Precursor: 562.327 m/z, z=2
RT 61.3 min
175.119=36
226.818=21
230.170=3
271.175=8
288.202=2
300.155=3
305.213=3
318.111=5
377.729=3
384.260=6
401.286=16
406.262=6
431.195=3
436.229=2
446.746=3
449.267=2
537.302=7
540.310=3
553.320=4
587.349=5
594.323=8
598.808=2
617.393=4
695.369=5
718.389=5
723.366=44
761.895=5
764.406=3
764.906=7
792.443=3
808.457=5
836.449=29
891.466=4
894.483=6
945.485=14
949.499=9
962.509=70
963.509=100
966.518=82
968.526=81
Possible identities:
1. (tmtpro)-TMGELLR (confidence 99%)
Molecular formula: C42[13C]7H87N11[15N]2O14S
Explained intensity: 32%
Backbone bonds with an ion: 6 of 6
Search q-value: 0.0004
Protein match: Glucose-6-phosphate isomerase (pgi, Q6MPU9)
Location: 330-336
Peak identities:
  723.366 b4
  175.119 y1
  836.449 b5
  401.286 y3
  594.323 b3
  271.175 y2-17
  537.302 b2
  406.262 b1
  384.260 y3-17
  695.369 a4
  718.389 y6
  808.457 a5
  318.111 MGE internal
  587.349 y5
  553.320 precursor-18(2+)
  305.213 whole tag
  300.155 GEL internal
  431.195 MGEL internal
  288.202 y2

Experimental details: The sample is from Bdellovibrio bacteriovorus HD100. Sample conditions: strain: HD100 and K-12 MG1655; material: cell pellet; genotype: wild type; medium: Ca/HEPES buffer. Proteins were proteolysed with trypsin. Measured on Orbitrap Fusion Lumos.